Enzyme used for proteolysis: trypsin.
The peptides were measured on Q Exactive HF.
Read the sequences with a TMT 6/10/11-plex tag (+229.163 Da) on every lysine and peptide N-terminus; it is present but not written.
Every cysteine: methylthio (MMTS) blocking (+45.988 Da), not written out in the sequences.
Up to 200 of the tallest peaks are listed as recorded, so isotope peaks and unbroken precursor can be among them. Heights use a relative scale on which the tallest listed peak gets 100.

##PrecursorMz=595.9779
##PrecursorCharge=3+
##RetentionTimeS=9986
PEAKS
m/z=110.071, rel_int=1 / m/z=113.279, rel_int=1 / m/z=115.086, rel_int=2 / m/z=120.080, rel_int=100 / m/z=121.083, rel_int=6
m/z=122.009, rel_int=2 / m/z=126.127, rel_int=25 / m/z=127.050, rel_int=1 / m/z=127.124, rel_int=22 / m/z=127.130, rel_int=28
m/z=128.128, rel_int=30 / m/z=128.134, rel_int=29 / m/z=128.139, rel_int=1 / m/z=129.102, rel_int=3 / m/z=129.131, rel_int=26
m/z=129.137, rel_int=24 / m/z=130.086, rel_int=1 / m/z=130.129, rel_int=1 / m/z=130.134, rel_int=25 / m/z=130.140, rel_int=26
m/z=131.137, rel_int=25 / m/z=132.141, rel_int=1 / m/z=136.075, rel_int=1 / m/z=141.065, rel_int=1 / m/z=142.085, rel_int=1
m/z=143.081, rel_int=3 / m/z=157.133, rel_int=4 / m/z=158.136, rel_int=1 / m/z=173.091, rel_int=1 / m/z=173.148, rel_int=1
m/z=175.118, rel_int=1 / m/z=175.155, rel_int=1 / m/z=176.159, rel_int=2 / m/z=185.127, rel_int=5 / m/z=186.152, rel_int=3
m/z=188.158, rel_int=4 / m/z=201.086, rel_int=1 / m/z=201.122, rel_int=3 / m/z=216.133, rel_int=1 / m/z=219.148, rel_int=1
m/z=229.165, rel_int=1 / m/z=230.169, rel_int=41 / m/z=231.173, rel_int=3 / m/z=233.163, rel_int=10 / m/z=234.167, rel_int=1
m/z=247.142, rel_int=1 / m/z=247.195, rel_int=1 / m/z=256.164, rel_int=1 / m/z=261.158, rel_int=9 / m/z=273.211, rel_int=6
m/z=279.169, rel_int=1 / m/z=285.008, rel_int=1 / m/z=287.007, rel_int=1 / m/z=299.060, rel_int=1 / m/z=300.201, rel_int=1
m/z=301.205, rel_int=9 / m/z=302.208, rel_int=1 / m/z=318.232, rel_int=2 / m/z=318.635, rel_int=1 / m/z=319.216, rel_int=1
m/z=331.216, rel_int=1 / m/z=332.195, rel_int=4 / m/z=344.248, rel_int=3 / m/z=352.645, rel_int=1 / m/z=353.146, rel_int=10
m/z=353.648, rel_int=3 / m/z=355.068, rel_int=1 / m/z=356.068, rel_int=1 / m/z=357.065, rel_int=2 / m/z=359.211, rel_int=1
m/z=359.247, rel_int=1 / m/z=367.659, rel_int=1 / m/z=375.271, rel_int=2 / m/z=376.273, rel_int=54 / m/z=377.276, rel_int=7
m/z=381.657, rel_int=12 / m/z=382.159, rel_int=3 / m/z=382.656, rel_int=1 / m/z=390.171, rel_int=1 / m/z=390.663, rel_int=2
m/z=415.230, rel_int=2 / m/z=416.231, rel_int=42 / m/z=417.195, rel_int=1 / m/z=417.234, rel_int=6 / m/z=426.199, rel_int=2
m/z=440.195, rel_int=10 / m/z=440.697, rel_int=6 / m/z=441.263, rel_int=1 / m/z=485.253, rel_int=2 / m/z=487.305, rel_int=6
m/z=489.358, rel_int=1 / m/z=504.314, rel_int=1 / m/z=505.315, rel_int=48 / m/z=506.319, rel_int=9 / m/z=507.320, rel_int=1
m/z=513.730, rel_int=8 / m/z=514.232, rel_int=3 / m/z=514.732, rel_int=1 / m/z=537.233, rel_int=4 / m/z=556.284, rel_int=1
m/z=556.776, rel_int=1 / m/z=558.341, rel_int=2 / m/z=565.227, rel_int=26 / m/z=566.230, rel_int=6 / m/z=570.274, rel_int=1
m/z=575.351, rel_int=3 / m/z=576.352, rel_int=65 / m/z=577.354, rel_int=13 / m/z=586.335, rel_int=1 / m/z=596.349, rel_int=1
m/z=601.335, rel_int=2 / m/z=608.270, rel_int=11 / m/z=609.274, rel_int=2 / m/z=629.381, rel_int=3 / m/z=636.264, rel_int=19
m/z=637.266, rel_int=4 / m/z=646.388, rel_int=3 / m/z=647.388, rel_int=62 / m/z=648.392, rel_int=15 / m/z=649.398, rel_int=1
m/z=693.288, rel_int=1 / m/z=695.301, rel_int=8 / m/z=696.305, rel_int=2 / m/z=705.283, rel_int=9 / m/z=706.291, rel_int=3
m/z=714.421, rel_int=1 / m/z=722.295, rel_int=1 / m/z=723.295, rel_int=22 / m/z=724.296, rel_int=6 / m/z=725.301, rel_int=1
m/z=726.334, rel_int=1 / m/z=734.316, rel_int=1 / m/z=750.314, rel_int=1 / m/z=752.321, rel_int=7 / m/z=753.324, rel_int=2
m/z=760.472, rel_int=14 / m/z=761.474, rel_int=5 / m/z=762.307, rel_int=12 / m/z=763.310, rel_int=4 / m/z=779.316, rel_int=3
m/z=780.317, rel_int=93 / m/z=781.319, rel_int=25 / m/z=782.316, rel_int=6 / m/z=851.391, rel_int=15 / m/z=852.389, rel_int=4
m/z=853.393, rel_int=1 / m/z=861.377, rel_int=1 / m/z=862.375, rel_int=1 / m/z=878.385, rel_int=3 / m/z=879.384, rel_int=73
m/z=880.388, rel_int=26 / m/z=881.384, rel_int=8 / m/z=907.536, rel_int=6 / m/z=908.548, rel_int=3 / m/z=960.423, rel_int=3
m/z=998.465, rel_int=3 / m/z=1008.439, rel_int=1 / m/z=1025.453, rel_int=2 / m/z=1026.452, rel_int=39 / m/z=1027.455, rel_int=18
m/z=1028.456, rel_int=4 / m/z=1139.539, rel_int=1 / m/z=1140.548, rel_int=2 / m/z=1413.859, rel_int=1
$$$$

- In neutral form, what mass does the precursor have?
  Neutral mass: 1784.912 Da; formula: (m/z − 1.00728) × 3.

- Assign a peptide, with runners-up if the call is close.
  ADCASGVFLAAEK, 99%

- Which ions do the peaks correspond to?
  115.086 [internal AA-CO], 120.080 [imm F], 121.083 [imm F M+1], 126.127 [reporter ion], 127.124 [reporter ion], 127.130 [reporter ion], 128.128 [reporter ion], 128.134 [reporter ion], 128.139 [reporter ion], 129.131 [reporter ion], 129.137 [reporter ion], 130.129 [reporter ion], 130.134 [reporter ion], 130.140 [reporter ion], 131.137 [reporter ion], 132.141 [reporter ion M+1], 143.081 [internal AA], 157.133 [internal LA-CO], 158.136 [internal LA-CO M+1], 173.091 [internal AE-CO], 185.127 [internal LA], 201.086 [internal AE], 219.148 [internal VF-CO], 230.169 [tag ion], 231.173 [tag ion M+1], 233.163 [internal FL-CO], 234.167 [internal FL-CO M+1], 247.142 [internal VF], 256.164 [internal LAA], 261.158 [internal FL], 273.211 [a1], 301.205 [b1], 302.208 [b1 M+1], 332.195 [internal FLA], 359.247 [y1-NH3], 376.273 [y1], 377.276 [y1 M+1], 416.231 [b2], 417.234 [b2 M+1], 487.305 [y2-H2O], 505.315 [y2], 506.319 [y2 M+1], 507.320 [y2 M+2], 537.233 [a3], 558.341 [y3-H2O], 565.227 [b3], 566.230 [b3 M+1], 576.352 [y3], 577.354 [y3 M+1], 608.270 [a4], 609.274 [a4 M+1], 629.381 [y4-H2O], 636.264 [b4], 637.266 [b4 M+1], 647.388 [y4], 648.392 [y4 M+1], 649.398 [y4 M+2], 695.301 [a5], 696.305 [a5 M+1], 705.283 [b5-H2O], 706.291 [b5-H2O M+1], 723.295 [b5], 724.296 [b5 M+1], 725.301 [b5 M+2], 752.321 [a6], 753.324 [a6 M+1], 760.472 [y5], 761.474 [y5 M+1], 762.307 [b6-H2O], 763.310 [b6-H2O M+1], 780.317 [b6], 781.319 [b6 M+1], 782.316 [b6 M+2], 851.391 [a7], 852.389 [a7 M+1], 853.393 [a7 M+2], 861.377 [b7-H2O], 862.375 [b7-H2O M+1], 879.384 [b7], 880.388 [b7 M+1], 881.384 [b7 M+2], 907.536 [y6], 908.548 [y6 M+1], 1008.439 [b8-H2O], 1026.452 [b8], 1027.455 [b8 M+1], 1028.456 [b8 M+2], 1139.539 [b9]